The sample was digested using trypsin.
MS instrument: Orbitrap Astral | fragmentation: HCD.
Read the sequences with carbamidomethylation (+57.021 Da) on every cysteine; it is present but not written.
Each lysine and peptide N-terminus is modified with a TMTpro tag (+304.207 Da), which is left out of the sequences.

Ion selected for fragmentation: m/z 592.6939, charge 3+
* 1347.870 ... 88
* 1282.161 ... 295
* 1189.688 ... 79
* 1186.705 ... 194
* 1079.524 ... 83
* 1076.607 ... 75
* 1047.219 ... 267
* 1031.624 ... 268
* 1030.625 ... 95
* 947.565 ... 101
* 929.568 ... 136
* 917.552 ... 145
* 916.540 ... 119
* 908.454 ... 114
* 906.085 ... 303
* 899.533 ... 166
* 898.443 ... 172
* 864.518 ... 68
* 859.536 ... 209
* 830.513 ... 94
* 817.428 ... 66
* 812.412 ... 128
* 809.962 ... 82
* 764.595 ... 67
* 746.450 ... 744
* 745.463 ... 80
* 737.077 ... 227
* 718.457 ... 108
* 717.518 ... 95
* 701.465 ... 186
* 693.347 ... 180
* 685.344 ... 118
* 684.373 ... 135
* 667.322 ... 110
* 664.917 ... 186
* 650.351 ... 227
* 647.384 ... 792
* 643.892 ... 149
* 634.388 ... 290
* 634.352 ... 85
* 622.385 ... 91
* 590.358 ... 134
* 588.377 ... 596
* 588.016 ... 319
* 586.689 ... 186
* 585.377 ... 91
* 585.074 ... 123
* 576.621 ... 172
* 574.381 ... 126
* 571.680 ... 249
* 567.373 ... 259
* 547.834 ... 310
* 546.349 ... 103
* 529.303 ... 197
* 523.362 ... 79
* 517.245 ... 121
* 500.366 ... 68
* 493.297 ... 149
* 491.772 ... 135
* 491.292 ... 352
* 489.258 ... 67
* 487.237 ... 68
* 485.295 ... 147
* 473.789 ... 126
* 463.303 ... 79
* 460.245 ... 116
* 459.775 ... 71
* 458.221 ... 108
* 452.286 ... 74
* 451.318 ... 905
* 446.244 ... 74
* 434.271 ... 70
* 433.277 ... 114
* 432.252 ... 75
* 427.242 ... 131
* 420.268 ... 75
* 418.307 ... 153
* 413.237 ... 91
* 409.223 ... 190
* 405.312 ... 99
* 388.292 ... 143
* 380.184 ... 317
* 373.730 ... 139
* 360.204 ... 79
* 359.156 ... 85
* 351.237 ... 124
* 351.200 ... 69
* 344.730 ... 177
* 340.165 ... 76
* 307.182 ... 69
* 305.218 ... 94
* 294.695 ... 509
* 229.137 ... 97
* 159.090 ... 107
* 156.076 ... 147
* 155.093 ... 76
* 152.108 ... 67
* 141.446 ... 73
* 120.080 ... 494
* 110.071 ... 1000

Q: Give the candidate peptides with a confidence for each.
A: WVGVLSELHK [confident, 99%]

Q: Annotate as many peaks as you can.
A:
110.071	imm(H)
159.090	imm(W)
294.695	y_2^2+
351.237	y_3^2+
451.318	y_1
463.303	a_1
491.292	b_1
586.689	parent-18^3+
588.377	y_2
590.358	b_2
634.388	y_9-18^2+
647.384	b_3
701.465	y_3
718.457	a_4
746.450	b_4
830.513	y_4
859.536	b_5
899.533	y_5-18
917.552	y_5
1030.625	y_6
1186.705	y_8